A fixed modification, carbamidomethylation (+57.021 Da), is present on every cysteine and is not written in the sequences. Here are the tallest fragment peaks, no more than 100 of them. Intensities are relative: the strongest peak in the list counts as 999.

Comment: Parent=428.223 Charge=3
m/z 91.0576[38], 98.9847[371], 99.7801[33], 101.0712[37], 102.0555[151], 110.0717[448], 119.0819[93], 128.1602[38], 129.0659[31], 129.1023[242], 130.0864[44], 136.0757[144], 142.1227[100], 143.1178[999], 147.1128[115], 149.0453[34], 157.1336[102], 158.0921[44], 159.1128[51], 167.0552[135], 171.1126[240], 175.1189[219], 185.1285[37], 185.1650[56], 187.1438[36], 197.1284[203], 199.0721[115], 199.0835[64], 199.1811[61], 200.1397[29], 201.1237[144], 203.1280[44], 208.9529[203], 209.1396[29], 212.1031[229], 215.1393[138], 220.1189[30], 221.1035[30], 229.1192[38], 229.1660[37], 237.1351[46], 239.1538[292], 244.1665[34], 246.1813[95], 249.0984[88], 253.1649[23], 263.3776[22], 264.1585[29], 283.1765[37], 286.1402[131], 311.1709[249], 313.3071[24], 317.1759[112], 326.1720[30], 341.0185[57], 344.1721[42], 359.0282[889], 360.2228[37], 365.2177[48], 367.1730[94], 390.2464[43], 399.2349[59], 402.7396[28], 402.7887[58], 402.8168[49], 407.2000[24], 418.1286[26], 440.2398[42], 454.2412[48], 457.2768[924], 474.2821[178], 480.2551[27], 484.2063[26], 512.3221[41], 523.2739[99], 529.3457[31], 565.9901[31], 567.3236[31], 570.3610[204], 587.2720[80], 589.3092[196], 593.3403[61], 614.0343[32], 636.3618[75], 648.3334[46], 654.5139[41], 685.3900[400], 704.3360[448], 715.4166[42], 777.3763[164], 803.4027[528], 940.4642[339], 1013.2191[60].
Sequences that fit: {"LTQHVDDLWR": 0.99}
Modifications: none | Calculated mass: 1281.6466 Da | Cleavages seen: 7 of 9 | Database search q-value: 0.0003 | Protein's organism: Schistosoma mansoni | Observed mass: 1281.647 Da | Order not fixed by the main ion series: L1-T2, L8-W9
Fragment assignments: Q immonium 101.0712 | H immonium 110.0717 | y1-NH3 158.0921 | y1 175.1189 | a2 187.1438 | b2-H2O 197.1284 | b2 215.1393 | b3-NH3 326.1720 | y2-NH3 344.1721 | int. TQH 367.1730 | y3 474.2821 | b4 480.2551 | y4 589.3092 | y5 704.3360 | y6 803.4027 | y7 940.4642

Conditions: Sample species: Schistosoma mansoni. Protein digestion was performed with trypsin.